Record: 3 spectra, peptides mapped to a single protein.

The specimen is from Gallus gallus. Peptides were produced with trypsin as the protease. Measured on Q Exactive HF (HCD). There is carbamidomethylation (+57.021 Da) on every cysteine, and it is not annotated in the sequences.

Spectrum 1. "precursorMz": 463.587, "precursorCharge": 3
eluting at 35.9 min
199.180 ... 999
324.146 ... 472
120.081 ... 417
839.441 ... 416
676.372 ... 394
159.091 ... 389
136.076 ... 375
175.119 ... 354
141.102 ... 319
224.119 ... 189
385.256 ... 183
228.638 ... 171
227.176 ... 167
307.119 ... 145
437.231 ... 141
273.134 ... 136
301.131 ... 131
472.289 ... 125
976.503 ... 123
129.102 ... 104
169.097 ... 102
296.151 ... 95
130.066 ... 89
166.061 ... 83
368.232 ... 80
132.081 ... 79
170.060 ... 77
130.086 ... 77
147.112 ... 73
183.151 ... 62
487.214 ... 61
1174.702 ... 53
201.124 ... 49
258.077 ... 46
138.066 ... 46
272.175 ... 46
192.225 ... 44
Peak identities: [(175.119, "y1 +R"), (385.256, "y3 +PL"), (472.289, "y4 +S"), (676.372, "y6 +GF"), (839.441, "y7 +Y"), (976.503, "y8 +H"), (227.176, "b2 +LL"), (368.232, "y3-NH3"), (199.180, "a2"), (273.134, "int HY-CO"), (296.151, "int WH-CO"), (301.131, "int HY"), (324.146, "int WH"), (437.231, "int LWH"), (120.081, "imm F"), (136.076, "imm Y"), (159.091, "imm W")]
Rank 1: LLWHYGFSPLR, secure

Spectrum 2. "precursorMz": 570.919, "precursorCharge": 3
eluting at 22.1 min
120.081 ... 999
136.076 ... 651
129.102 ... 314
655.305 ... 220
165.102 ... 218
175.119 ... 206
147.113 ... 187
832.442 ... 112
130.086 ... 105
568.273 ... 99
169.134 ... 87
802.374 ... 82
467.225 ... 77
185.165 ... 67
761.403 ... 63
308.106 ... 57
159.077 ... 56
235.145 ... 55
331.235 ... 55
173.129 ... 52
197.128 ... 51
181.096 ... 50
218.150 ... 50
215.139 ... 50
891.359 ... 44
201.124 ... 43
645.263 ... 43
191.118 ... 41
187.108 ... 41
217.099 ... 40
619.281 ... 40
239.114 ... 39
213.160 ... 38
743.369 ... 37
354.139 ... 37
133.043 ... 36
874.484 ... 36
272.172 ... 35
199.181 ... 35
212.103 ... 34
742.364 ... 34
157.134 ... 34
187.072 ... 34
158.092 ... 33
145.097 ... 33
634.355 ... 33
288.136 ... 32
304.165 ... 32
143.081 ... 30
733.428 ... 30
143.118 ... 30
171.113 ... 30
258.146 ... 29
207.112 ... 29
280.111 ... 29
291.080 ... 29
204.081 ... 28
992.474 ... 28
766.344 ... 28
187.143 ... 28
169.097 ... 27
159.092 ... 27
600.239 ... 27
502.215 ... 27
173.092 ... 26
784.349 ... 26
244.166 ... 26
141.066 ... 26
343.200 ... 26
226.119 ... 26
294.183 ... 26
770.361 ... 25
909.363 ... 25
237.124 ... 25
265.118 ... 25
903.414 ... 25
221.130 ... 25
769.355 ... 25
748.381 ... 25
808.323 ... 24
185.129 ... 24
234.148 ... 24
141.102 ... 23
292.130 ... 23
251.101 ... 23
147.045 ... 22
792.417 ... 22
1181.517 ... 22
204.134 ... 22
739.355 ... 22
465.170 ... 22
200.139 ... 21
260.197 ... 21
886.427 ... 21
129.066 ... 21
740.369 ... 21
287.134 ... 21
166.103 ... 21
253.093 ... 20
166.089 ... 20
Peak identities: [(175.119, "y1 +R"), (304.165, "y2 +E"), (467.225, "y3 +Y"), (568.273, "y4 +T"), (655.305, "y5 +S"), (802.374, "y6 +F"), (903.414, "y7 +T"), (1181.517, "y9 +DY"), (292.130, "b2 +YQ"), (645.263, "b5 +THD"), (808.323, "b6 +Y"), (909.363, "b7 +T"), (158.092, "y1-NH3"), (287.134, "y2-NH3"), (891.359, "b7-H2O"), (237.124, "int YT-CO"), (239.114, "int TH"), (253.093, "int HD"), (265.118, "int YT"), (354.139, "int THD"), (120.081, "imm F"), (136.076, "imm Y")]
Rank 1: YQTHDYTFSTYER, secure
Apparently also in the isolation window: FCASDEVLAK, charge 2, m/z 570.27; its peaks: y1 147.113, y2 218.150, b2 308.106, y3 331.235, y7 761.403, y8 832.442, y9 992.474

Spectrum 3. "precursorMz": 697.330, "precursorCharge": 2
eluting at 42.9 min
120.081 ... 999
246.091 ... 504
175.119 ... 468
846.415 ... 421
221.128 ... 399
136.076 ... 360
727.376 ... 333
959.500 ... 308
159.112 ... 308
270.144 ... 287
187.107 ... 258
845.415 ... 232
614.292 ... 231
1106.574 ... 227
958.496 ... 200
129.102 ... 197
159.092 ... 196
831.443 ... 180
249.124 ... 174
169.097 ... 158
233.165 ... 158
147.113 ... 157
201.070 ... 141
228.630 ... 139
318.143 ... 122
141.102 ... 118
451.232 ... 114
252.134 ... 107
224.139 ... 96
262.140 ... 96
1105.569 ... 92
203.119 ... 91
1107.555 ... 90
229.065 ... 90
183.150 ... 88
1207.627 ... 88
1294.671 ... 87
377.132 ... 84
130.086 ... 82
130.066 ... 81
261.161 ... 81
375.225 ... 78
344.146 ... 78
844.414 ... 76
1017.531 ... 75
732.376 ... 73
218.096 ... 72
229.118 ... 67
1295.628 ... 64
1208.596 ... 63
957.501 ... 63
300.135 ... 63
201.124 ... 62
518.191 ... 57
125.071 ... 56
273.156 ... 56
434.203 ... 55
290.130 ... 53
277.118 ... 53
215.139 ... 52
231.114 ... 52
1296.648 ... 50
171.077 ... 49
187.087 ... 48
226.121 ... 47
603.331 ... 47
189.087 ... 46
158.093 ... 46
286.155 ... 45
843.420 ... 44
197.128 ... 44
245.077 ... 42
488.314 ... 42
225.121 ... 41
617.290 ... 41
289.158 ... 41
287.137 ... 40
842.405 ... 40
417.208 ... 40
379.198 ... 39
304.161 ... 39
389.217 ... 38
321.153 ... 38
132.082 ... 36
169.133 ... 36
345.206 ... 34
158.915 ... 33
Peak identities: [(147.113, "y1 +K"), (262.140, "y2 +D"), (375.225, "y3 +L"), (488.314, "y4 +I"), (603.331, "y5 +D"), (732.376, "y6 +E"), (831.443, "y7 +V"), (1017.531, "y8 +W"), (246.091, "b2 +MN"), (377.132, "b3 +M"), (129.102, "y1-H2O"), (130.086, "y1-NH3"), (229.065, "b2-NH3"), (218.096, "a2"), (159.092, "imm W")]
Rank 1: MNMWVEDILDK, secure

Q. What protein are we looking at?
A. Prenylcysteine oxidase 1 (PCYOX1, A0A8V0Z6I7).

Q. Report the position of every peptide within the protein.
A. LLWHYGFSPLR (138-148), MNMWVEDILDK (149-159), YQTHDYTFSTYER (166-178).

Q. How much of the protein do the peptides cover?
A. 35 of 502 residues covered (7%).